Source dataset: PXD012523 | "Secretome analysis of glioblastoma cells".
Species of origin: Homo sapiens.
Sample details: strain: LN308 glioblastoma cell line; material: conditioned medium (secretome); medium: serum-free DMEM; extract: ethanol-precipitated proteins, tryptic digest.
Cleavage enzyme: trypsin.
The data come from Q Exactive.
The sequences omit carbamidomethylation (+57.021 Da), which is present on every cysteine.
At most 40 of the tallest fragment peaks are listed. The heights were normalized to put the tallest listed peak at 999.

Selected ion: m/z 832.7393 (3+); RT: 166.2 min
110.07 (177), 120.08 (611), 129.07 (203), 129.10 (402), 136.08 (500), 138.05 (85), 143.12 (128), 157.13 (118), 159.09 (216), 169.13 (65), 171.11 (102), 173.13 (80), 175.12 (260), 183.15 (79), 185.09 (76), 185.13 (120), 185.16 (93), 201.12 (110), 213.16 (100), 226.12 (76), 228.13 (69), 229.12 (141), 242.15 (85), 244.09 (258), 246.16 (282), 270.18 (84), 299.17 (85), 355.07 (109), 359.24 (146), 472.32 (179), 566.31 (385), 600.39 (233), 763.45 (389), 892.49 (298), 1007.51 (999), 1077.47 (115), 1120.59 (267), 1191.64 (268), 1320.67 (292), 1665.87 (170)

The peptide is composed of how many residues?
Peptide length = 22 residues.

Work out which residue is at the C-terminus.
R = arginine.

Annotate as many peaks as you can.
imm F (120.08) | b2+ (129.07) | imm Y (136.08) | int(AI-CO) (157.13) | imm W (159.09) | y1+ (175.12) | int(AI) (185.13) | int(LV-CO) (185.16) | int(VE-CO) (201.12) | int(LV) (213.16) | int(VE) (229.12) | int(QL) (242.15) | b3+ (244.09) | y2+ (246.16) | int(GQL) (299.17) | y3+ (359.24) | y4+ (472.32) | y5+ (600.39) | y6+ (763.45) | y7+ (892.49) | y8+ (1007.51) | b10+ (1077.47) | y9+ (1120.59) | y10+ (1191.64) | y11+ (1320.67)

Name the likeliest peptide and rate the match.
GADFDSWGQLVEAIDEYQILAR
Confidence in the match: secure

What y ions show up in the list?
y1, y2, y3, y4, y5, y6, y7, y8, y9, y10 and y11.

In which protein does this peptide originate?
Axin interactor, dorsalization-associated protein (AIDA, Q96BJ3), residues 19 to 40.